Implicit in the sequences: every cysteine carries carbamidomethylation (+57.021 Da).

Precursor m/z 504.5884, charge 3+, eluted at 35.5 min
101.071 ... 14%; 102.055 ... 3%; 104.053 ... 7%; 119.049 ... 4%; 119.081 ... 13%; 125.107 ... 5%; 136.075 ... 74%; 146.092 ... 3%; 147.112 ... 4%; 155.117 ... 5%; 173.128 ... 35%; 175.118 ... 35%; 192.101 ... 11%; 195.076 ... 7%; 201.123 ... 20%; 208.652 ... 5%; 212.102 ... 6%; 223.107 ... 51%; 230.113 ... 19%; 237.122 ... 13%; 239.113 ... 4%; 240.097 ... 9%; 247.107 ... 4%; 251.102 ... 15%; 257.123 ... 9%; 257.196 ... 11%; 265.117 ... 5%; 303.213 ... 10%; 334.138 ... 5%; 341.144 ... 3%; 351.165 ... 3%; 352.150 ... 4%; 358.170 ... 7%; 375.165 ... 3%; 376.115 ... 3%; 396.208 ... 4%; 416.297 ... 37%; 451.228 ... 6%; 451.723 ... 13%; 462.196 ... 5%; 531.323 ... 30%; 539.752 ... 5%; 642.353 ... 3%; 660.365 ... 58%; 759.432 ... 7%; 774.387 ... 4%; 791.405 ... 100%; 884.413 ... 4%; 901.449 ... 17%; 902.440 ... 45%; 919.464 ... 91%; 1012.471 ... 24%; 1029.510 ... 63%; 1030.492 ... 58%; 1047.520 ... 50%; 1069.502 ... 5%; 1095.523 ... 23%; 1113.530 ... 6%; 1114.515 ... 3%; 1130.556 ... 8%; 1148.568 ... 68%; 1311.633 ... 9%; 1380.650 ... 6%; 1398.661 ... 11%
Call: LSYTQQMEDLKR - high, 99%
Modifications: none
Mass error: -1.1 ppm
Backbone bonds with an ion: 11 of 11
Source protein: Myosin-6 (Myh6, Q02566)
Residues: 1308-1319
Protein's organism: Mus musculus
Measured neutral mass: 1510.743 Da
Stretches of unproven order: none
Identified fragments: immonium Q (101.071), immonium E (102.055), immonium M (104.053), immonium Y (136.075), a2 (173.128), y1 (175.118), b2 (201.123), y3++ (208.652), TQ-H2O internal (212.102), SY-CO internal (223.107), TQ internal (230.113), YT-CO internal (237.122), YT-H2O internal (247.107), SY internal (251.102), QQ internal (257.123), YT internal (265.117), y2 (303.213), SYT-H2O internal (334.138), SYT internal (352.150), TQQ internal (358.170), MED internal (376.115), y6++ (396.208), y3 (416.297), y7-H2O++ (451.228), y7-NH3++ (451.723), y4 (531.323), y5-H2O (642.353), y5 (660.365), y6 (791.405), y7-H2O (901.449), y7-NH3 (902.440), y7 (919.464), y8-H2O (1029.510), y8-NH3 (1030.492), y8 (1047.520), y9-H2O (1130.556), y9 (1148.568), y10 (1311.633), y11-H2O (1380.650), y11 (1398.661)

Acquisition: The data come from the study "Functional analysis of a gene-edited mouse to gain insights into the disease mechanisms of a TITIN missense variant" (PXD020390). Biological source: Mus musculus. Sample details: material: heart. Proteolysis: trypsin. MS used: Q Exactive.